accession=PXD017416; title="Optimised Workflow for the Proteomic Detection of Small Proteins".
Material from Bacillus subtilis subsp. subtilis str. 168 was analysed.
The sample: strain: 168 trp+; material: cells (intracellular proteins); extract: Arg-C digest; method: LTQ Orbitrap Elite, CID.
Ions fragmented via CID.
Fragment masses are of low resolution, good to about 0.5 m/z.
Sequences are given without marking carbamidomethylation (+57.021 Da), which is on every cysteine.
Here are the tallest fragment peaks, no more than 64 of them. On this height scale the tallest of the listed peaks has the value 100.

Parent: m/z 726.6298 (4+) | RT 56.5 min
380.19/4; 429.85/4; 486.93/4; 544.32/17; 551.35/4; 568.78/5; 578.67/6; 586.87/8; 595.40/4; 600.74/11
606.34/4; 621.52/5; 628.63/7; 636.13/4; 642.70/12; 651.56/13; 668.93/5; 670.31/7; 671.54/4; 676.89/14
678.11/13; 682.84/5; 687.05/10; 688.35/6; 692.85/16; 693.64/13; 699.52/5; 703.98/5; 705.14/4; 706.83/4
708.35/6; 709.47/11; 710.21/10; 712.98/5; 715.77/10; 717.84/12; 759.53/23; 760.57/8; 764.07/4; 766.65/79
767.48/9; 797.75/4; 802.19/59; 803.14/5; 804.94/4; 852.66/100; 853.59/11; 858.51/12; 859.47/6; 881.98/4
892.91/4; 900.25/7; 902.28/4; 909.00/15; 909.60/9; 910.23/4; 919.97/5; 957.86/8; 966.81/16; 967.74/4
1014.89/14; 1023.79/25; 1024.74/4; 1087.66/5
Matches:
  KM[Oxidation]LADLAVNDLTAFNQLADAAKAQLNK | probable
PTMs: oxidation on M2 | Elemental formula: C126H211N35O41S | Calculated mass: 2902.5222 Da | Precursor mass error: -11.1 ppm | Species: Bacillus subtilis | Measured neutral mass: 2902.490 Da | Residues whose order the peaks leave open: K1-L6, N15-K27
Annotation: y13++ 692.85, y14++ 766.65, y15++ 802.19, y16++ 852.66, y17++ 909.00, y18++ 966.81, y19++ 1023.79, y20+++ 715.77, b6+ 688.35, b7+ 759.53, b8+ 858.51, b10+ 1087.66, b10++ 544.32, b12++ 651.56, b13++ 687.05, b8+ iso1 859.47